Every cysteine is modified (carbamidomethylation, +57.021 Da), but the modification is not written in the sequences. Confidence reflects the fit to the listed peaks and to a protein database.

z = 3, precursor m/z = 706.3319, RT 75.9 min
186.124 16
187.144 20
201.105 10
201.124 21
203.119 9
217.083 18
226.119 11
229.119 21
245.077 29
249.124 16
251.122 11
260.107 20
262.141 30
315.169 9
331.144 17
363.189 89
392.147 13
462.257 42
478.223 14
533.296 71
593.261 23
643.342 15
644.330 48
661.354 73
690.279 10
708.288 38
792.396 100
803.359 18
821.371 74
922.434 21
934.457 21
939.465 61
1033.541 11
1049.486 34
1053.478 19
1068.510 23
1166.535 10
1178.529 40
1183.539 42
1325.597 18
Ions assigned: 262.14 [y2], 363.19 [y3], 462.26 [y4], 533.30 [y5], 661.35 [y6], 792.40 [y7], 939.47 [y8], 1068.51 [y9], 1183.54 [y10], 186.12 [b2], 315.17 [b3], 593.26 [b5], 708.29 [b6], 821.37 [b7], 934.46 [b8], 1049.49 [b9], 1178.53 [b10], 1325.60 [b11], 643.34 [y6-H2O], 644.33 [y6-NH3], 922.43 [y8-NH3], 690.28 [b6-H2O], 803.36 [b7-H2O], 201.12 [VT internal], 217.08 [TD internal], 229.12 [DL internal], 245.08 [DE internal], 260.11 [MQ internal], 331.14 [MQA internal], 392.15 [DEF internal]
Plausible peptides:
  GKEYDDLLDEFMQAVTDK: very strong, 99%
Bond coverage: 14 of 17
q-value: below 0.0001
Protein match: Malic enzyme (ME3, A0A6J2BW25)
Position in protein: 253-270
Observed mass: 2115.974 Da
Residues the ladder does not order: G1-K2, Y4-D5, D17-K18

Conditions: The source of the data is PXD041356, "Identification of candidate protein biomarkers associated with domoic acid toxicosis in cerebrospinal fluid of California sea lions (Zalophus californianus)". Taxon: Zalophus californianus. Conditions of this sample: material: cerebrospinal fluid; setting: stranded animals in rehabilitation, collected post-mortem. Proteins were subjected to digestion with trypsin. These spectra were measured on Orbitrap Fusion Lumos.